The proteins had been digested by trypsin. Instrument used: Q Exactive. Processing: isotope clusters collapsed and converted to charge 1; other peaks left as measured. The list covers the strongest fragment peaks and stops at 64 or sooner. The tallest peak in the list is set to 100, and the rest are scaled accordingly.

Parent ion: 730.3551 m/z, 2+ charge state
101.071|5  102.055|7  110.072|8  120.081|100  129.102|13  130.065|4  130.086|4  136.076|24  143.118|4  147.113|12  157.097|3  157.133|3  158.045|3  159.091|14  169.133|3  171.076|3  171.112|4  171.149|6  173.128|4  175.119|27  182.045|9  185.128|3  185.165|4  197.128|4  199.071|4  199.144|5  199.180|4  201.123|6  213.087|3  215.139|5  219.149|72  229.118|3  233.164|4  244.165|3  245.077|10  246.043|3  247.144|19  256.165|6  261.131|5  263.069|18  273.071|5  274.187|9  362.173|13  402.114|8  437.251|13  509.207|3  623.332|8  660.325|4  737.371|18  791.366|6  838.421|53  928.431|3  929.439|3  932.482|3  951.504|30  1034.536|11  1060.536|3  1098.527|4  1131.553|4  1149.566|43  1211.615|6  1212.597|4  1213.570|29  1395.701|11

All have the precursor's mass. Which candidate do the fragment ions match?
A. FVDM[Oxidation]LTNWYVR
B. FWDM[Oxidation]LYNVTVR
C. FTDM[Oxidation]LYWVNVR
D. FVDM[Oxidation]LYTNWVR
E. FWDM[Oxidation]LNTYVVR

Candidate A. Compare the matched b and y ions: 11 for A, 2 for B, 2 for C, 9 for D and 2 for E.

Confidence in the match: 99%
Peak assignments: [(120.08, "imm. F"), (136.08, "imm. Y"), (159.09, "imm. W"), (175.12, "y1"), (197.13, "int(LT-H2O)"), (215.14, "int(LT)"), (219.15, "a2"), (247.14, "b2"), (263.07, "int(DM[Oxidation])"), (274.19, "y2"), (362.17, "b3"), (437.25, "y3"), (509.21, "b4"), (623.33, "y4"), (737.37, "y5"), (838.42, "y6"), (951.50, "y7"), (1034.54, "y8-CH4SO"), (1149.57, "y9-CH4SO"), (1213.57, "y9")]